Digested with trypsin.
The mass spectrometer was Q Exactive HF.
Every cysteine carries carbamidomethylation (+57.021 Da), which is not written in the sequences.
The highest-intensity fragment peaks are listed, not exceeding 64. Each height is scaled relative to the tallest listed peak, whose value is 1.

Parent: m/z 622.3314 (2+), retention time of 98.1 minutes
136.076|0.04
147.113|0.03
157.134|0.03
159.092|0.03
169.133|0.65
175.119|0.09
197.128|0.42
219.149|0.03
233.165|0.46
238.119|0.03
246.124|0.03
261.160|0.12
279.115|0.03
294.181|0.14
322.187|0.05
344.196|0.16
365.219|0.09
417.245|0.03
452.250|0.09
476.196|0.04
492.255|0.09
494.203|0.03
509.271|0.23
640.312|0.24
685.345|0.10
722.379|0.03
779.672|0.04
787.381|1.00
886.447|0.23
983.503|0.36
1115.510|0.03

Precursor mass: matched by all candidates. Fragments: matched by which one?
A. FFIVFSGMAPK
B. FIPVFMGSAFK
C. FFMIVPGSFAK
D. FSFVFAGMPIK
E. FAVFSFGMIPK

Answer: B
Match counts for b and y ions: 1 for A, 11 for B, 4 for C, 1 for D and 1 for E.

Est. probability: 0.99
What each peak is: 147.113 [y1], 169.133 [internal PV-CO], 197.128 [internal PV], 233.165 [a2], 261.160 [b2], 279.115 [internal FM], 294.181 [y2], 344.196 [internal PVF], 365.219 [y3], 452.250 [y4], 492.255 [y9²⁺], 509.271 [y5], 640.312 [y6], 787.381 [y7], 886.447 [y8], 983.503 [y9]